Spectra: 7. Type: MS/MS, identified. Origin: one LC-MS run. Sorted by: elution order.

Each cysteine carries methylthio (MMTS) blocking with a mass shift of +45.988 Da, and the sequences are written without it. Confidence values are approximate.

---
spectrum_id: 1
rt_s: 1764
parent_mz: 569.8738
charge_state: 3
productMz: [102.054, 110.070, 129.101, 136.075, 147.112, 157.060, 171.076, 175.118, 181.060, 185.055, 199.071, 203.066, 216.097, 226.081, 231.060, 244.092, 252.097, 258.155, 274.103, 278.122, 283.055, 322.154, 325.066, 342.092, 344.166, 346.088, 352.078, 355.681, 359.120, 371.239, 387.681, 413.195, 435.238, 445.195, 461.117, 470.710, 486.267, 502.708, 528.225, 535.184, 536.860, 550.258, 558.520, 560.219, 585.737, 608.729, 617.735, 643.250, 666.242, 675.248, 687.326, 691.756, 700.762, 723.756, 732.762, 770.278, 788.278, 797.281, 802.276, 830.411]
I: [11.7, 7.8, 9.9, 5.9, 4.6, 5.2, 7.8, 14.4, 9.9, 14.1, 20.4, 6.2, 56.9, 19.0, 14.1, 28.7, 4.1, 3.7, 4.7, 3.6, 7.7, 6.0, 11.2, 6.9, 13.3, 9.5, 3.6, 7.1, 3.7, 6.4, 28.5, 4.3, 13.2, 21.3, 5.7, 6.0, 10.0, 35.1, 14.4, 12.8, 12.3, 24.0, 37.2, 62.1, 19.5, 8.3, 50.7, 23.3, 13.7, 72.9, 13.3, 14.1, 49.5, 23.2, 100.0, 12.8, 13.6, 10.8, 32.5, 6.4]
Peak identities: 175.118: y(1), 322.154: y(2), 435.238: y(3), 687.326: y(5), 344.166: y(5)++, 387.681: y(6)++, 445.195: y(7)++, 502.708: y(8)++, 560.219: y(9)++, 617.735: y(10)++, 675.248: y(11)++, 732.762: y(12)++, 797.281: y(13)++, 244.092: b(2), 359.120: b(3), 258.155: y(2)-CH4SO, 371.239: y(3)-CH4SO, 486.267: y(4)-CH4SO, 355.681: y(6)-CH4SO++, 413.195: y(7)-CH4SO++, 470.710: y(8)-CH4SO++, 528.225: y(9)-CH4SO++, 585.737: y(10)-CH4SO++, 608.729: y(10)-H2O++, 643.250: y(11)-CH4SO++, 666.242: y(11)-H2O++, 700.762: y(12)-CH4SO++, 723.756: y(12)-H2O++, 788.278: y(13)-H2O++, 226.081: b(2)-H2O, 342.092: b(3)-NH3, 216.097: a(2), 185.055: int. DS-H2O, 203.066: int. DS, 231.060: int. DD, 346.088: int. DDD, 461.117: int. DDDD, 102.054: immonium E, 110.070: immonium H
First choice: NEDDDDDDSHDLM[+15.9949]R
Probability correct: 99%
Monoisotopic mass: 1706.5962 Da
Mass error: +2.0 ppm
Bonds covered: 12 of 13
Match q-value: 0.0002
Protein: Nucleosome assembly protein 1-like 1 (HPBE_LOCUS6698, A0A183FIH4)
Protein's organism: Heligmosomoides polygyrus

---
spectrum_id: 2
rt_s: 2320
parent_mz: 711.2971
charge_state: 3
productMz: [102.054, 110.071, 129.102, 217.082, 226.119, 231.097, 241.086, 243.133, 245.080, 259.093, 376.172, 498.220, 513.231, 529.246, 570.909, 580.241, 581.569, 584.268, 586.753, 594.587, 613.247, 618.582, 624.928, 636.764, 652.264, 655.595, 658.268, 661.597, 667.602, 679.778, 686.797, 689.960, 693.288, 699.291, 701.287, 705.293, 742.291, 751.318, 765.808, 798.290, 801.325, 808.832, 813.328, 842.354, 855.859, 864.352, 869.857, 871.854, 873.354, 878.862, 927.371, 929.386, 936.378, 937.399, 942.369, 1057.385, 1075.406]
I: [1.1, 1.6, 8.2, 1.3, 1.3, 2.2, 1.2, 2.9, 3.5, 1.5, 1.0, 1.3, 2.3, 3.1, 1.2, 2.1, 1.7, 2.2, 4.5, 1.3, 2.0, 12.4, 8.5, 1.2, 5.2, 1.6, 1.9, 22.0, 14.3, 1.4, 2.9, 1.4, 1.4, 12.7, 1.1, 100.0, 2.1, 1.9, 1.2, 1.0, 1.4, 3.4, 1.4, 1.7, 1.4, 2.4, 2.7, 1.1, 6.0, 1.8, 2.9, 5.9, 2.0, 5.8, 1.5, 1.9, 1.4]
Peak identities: 376.172: y(3), 513.231: y(4), 584.268: y(5), 842.354: y(7), 929.386: y(8), 529.246: y(9)++, 586.753: y(10)++, 686.797: y(12)++, 751.318: y(13)++, 808.832: y(14)++, 873.354: y(15)++, 937.399: y(16)++, 259.093: b(2), 1075.406: b(9), 878.862: b(15)++, 936.378: b(16)++, 243.133: y(2)-H2O, 864.352: y(15)-H2O++, 498.220: b(4)-H2O, 613.247: b(5)-H2O, 742.291: b(6)-H2O, 813.328: b(7)-H2O, 942.369: b(8)-H2O, 636.764: b(11)-H2O++, 701.287: b(12)-H2O++, 765.808: b(13)-H2O++, 801.325: b(14)-H2O++, 869.857: b(15)-H2O++, 927.371: b(16)-H2O++, 102.054: a(1), 231.097: a(2), 705.293: precursor-H2O+++, 217.082: int. SE, 110.071: immonium H
First choice: EEKEDEAEDKSEEAHDEL
Probability correct: 99%
Monoisotopic mass: 2130.8713 Da
Mass error: -0.9 ppm
Bonds covered: 13 of 17
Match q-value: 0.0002
Protein: Calreticulin (crt, Q0VJ74)
Protein's organism: Heligmosomoides polygyrus

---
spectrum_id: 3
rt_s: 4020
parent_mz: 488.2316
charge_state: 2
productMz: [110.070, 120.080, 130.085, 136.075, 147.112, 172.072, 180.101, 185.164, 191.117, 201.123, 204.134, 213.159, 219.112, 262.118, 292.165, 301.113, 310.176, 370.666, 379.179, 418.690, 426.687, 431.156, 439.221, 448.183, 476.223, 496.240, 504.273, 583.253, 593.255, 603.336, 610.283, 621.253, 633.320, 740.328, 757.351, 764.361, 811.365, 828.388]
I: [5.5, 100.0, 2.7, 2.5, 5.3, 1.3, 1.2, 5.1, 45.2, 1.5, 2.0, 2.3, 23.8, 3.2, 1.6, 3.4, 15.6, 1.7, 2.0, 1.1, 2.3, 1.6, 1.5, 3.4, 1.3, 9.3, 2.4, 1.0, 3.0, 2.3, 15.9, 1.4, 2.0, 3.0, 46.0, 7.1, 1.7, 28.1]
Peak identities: 147.112: y(1), 310.176: y(2), 439.221: y(3), 496.240: y(4), 610.283: y(5), 757.351: y(6), 379.179: y(6)++, 828.388: y(7), 219.112: b(2), 130.085: y(1)-NH3, 292.165: y(2)-H2O, 593.255: y(5)-NH3, 740.328: y(6)-NH3, 370.666: y(6)-NH3++, 811.365: y(7)-NH3, 191.117: a(2), 172.072: int. NG, 262.118: int. FN, 301.113: int. NGE, 448.183: int. FNGE, 120.080: immonium F, 136.075: immonium Y
First choice: FAFNGEYK
Probability correct: 99%
Monoisotopic mass: 974.4498 Da
Mass error: -1.2 ppm
Bonds covered: 7 of 7
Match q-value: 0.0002

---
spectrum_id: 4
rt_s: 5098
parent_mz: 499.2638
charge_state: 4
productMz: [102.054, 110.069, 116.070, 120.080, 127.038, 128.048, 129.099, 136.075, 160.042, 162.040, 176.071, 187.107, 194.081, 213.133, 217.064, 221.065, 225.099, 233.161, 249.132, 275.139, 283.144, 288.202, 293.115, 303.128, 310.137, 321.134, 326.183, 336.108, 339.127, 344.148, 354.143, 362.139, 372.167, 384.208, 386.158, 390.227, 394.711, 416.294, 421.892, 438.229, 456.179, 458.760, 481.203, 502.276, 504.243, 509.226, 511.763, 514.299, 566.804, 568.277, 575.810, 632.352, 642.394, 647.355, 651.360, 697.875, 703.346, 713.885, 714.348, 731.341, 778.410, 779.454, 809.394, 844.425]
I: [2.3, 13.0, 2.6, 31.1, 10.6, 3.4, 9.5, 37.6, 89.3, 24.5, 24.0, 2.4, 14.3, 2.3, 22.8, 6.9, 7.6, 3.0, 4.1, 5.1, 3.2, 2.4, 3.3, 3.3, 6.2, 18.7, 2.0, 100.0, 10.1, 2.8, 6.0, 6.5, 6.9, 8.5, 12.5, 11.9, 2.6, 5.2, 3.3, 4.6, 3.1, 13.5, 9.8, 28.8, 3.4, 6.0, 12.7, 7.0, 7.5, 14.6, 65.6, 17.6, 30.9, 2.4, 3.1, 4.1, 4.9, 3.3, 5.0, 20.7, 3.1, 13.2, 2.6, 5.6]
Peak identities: 416.294: y(3), 642.394: y(5), 779.454: y(6), 390.227: y(6)++, 458.760: y(7)++, 502.276: y(8)++, 575.810: y(9)++, 384.208: y(9)+++, 632.352: y(10)++, 713.885: y(11)++, 778.410: y(12)++, 568.277: b(4), 731.341: b(5), 844.425: b(6), 566.804: y(9)-H2O++, 703.346: a(5), 225.099: int. SH, 293.115: int. YE, 372.167: int. FSH, 456.179: int. YEY, 509.226: int. FSHH, 102.054: immonium E, 120.080: immonium F, 136.075: immonium Y
First choice: KFYEYLFSHHPELRK
Probability correct: 99%
Monoisotopic mass: 1993.0210 Da
Mass error: +2.5 ppm
Bonds covered: 9 of 14
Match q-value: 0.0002

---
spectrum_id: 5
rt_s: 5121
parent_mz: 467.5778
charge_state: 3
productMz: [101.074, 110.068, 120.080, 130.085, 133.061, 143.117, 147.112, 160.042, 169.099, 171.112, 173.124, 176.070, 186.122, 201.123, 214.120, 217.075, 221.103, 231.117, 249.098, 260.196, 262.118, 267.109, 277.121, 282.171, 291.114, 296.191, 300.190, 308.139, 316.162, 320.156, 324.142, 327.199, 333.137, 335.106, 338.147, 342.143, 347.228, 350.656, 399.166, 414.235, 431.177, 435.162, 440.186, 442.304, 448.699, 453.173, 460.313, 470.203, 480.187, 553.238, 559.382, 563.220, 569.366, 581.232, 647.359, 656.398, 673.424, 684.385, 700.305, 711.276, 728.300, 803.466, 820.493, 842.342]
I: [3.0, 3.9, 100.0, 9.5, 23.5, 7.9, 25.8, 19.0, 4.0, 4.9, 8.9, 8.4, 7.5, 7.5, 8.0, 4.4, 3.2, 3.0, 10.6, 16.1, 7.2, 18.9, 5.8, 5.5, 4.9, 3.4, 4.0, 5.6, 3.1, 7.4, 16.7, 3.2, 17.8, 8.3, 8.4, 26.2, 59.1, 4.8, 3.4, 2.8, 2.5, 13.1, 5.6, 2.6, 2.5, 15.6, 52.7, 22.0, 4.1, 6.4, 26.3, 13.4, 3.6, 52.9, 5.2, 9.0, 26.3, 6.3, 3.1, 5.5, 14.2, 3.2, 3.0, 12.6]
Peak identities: 147.112: y(1), 260.196: y(2), 347.228: y(3), 460.313: y(4), 559.382: y(5), 673.424: y(6), 820.493: y(7), 267.109: b(2), 338.147: b(3), 453.173: b(4), 581.232: b(5), 728.300: b(6), 842.342: b(7), 130.085: y(1)-NH3, 442.304: y(4)-H2O, 656.398: y(6)-NH3, 803.466: y(7)-NH3, 249.098: b(2)-H2O, 435.162: b(4)-H2O, 563.220: b(5)-H2O, 711.276: b(6)-NH3, 553.238: a(5), 700.305: a(6), 186.122: int. NV-CO, 201.123: int. IS, 214.120: int. NV, 262.118: int. FN, 300.190: int. VIS, 414.235: int. NVIS, 120.080: immonium F
First choice: EHADQFNVISLK
Probability correct: 99%
Monoisotopic mass: 1399.7096 Da
Mass error: +1.4 ppm
Bonds covered: 10 of 11
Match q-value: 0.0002
Protein: SGNH domain-containing protein (HPBE_LOCUS4398, A0A3P7WJ20)
Protein's organism: Heligmosomoides polygyrus

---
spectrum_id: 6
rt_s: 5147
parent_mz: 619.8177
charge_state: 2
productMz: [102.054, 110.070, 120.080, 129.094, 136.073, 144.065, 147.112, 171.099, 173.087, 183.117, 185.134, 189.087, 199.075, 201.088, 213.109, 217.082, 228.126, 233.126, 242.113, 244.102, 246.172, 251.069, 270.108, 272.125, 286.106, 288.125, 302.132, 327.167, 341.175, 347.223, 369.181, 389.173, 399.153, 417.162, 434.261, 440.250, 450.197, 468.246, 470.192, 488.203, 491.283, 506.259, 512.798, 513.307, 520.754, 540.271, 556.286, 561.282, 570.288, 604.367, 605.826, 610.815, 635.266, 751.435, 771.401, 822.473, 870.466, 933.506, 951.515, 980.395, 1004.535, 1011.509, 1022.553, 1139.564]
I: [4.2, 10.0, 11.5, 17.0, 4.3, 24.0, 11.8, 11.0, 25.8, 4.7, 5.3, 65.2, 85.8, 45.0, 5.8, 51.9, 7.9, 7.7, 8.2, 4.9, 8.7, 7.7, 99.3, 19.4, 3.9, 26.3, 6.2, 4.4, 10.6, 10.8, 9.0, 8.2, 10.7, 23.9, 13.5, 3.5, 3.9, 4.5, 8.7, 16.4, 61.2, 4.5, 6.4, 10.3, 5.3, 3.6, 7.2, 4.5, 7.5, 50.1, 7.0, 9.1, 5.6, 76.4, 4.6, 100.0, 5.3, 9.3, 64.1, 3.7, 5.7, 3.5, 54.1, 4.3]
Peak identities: 147.112: y(1), 434.261: y(4), 491.283: y(5), 604.367: y(6), 751.435: y(7), 822.473: y(8), 951.515: y(9), 1022.553: y(10), 217.082: b(2), 417.162: b(4), 488.203: b(5), 635.266: b(6), 933.506: y(9)-H2O, 1004.535: y(10)-H2O, 270.108: b(3)-H2O, 399.153: b(4)-H2O, 470.192: b(5)-H2O, 189.087: a(2), 610.815: precursor-H2O++, 201.088: int. AE, 272.125: int. AEA, 102.054: immonium E, 120.080: immonium F
First choice: DTAEAFLGSTVK
Probability correct: 99%
Monoisotopic mass: 1237.6190 Da
Mass error: +1.5 ppm
Bonds covered: 8 of 11
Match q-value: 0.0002
Protein: Heat shock protein 70 (HPBE_LOCUS9589, A0A183FPM9)
Protein's organism: Heligmosomoides polygyrus

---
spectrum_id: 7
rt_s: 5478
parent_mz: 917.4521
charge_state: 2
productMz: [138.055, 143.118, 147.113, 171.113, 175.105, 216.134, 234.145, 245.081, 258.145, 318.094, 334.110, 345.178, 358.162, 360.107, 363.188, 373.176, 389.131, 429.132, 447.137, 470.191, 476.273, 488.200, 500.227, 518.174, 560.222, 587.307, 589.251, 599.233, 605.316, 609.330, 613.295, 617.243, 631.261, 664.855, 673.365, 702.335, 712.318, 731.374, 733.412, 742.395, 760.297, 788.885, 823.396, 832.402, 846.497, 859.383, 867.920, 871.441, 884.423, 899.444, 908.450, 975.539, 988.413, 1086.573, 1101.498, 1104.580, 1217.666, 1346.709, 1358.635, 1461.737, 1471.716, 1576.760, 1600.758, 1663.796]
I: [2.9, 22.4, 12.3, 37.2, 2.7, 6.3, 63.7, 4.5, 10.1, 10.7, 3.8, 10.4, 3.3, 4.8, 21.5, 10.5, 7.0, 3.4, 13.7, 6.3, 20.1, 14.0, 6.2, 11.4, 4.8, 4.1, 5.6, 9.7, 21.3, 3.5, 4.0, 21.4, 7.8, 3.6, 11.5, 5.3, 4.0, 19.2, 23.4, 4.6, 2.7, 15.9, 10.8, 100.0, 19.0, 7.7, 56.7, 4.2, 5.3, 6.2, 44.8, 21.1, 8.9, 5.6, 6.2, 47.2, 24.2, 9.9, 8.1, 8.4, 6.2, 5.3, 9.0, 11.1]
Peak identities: 147.113: y(1), 234.145: y(2), 363.188: y(3), 476.273: y(4), 605.316: y(5), 733.412: y(6), 846.497: y(7), 975.539: y(8), 1104.580: y(9), 1217.666: y(10), 1346.709: y(11), 1461.737: y(12), 731.374: y(12)++, 1576.760: y(13), 788.885: y(13)++, 1663.796: y(14), 832.402: y(14)++, 867.920: y(15)++, 171.113: b(2), 258.145: b(3), 373.176: b(4), 488.200: b(5), 617.243: b(6), 988.413: b(9), 1101.498: b(10), 1358.635: b(12), 1471.716: b(13), 1600.758: b(14), 216.134: y(2)-H2O, 345.178: y(3)-H2O, 587.307: y(5)-H2O, 1086.573: y(9)-H2O, 664.855: y(11)-H2O++, 823.396: y(14)-H2O++, 470.191: b(5)-H2O, 599.233: b(6)-H2O, 712.318: b(7)-H2O, 143.118: a(2), 589.251: a(6), 908.450: precursor-H2O++, 318.094: int. SDD, 358.162: int. DEI, 360.107: int. DDE, 389.131: int. ASDD, 447.137: int. SDDE
First choice: VASDDEIEELKELESK
Probability correct: 99%
Monoisotopic mass: 1832.8891 Da
Mass error: +0.3 ppm
Bonds covered: 15 of 15
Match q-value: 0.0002
Protein: F-BAR domain-containing protein (HPBE_LOCUS9834, A0A3P7ZEG5)
Protein's organism: Heligmosomoides polygyrus

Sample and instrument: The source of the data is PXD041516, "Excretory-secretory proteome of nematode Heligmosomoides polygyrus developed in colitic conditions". The sample material stems from Heligmosomoides polygyrus bakeri. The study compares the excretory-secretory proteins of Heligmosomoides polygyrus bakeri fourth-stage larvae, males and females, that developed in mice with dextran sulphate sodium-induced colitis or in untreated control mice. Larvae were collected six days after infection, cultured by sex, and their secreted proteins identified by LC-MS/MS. Experimental condition: material: excretory-secretory products; time: L4 stage (6 days post infection). The protease used was trypsin. MS instrument: LTQ Orbitrap Elite.